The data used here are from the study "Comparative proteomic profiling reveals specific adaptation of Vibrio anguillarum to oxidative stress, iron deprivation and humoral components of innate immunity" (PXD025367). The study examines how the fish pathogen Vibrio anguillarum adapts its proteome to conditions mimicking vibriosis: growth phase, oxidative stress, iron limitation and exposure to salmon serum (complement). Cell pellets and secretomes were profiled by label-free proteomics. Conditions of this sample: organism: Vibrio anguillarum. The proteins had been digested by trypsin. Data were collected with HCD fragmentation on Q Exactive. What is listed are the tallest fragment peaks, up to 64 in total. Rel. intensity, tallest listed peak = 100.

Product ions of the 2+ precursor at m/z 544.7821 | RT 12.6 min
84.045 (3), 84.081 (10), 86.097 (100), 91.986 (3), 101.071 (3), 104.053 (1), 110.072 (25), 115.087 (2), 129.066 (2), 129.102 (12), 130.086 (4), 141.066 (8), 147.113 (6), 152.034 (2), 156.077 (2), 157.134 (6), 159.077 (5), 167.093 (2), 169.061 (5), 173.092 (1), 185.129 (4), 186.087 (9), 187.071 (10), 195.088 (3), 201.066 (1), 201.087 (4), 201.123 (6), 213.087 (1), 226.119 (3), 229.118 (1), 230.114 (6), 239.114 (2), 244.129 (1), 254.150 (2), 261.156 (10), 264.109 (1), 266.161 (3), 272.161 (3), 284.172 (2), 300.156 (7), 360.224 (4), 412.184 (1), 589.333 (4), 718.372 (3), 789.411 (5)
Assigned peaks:
ion	m/z
E-H2O immonium	84.045
K-NH3 immonium	84.081
L/I immonium	86.097
Q immonium	101.071
y1-H2O+	129.102
y1-NH3+	130.086
y1+	147.113
int. IA-CO	157.134
a2+	159.077
b2-H2O+	169.061
int. AE-CO	173.092
int. IA	185.129
b2+	187.071
int. AE	201.087
int. DI-CO	201.123
int. DI	229.118
int. TQ	230.114
y2-NH3+	244.129
y2+	261.156
a3+	272.161
b3+	300.156
y3+	360.224
y5+	589.333
y6+	718.372
y7+	789.411
Plausible peptides:
1. ADIAETQVNK (high, 99%)
Formula: C45H77N13O18
Intensity explained: 75%
Bond coverage: 7 of 9
Measured neutral mass: 1087.550 Da
Order not fixed by the main ion series: A1-D2, T6-Q7